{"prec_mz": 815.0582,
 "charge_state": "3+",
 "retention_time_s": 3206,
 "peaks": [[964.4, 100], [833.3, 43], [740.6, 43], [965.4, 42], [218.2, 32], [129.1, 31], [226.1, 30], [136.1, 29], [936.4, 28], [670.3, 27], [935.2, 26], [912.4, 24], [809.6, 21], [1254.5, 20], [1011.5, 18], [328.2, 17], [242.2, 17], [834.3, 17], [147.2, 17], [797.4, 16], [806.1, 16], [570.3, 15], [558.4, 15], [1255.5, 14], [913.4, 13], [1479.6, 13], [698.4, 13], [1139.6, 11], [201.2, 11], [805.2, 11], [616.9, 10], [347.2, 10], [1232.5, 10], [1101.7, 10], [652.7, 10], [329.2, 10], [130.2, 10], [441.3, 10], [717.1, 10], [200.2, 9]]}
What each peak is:
m/z 964.4: b8
m/z 833.3: b7
m/z 740.6: y13^2
m/z 965.4: b8 iso1
m/z 218.2: y2
m/z 129.1: y1-H2O
m/z 136.1: Imm-Y
m/z 670.3: b6
m/z 912.4: y8
m/z 1254.5: y11
m/z 1011.5: y9
m/z 242.2: b2
m/z 834.3: b7 iso1
m/z 147.2: y1
m/z 797.4: y7
m/z 806.1: y14^2
m/z 570.3: y10^2
m/z 1255.5: y11 iso1
m/z 913.4: y8 iso1
m/z 1479.6: y13
m/z 1139.6: y10
m/z 201.2: y2-NH3
m/z 347.2: y3
m/z 1101.7: y19^2
m/z 652.7: b11^2
m/z 717.1: b12^2
m/z 200.2: y2-H2O
Proposed peptide: [Formyl]-GRPVTMYMPKDQVDSYSLEAK
Estimated probability: 0.80
Close rivals: none of these, probability 0.20
Measured neutral mass: 2442.153 Da

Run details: The enzyme used for digestion was trypsin. Spectra were acquired by HCD fragmentation; the instrument was Orbitrap Fusion. MS2 resolution: low (0.5 m/z tolerance).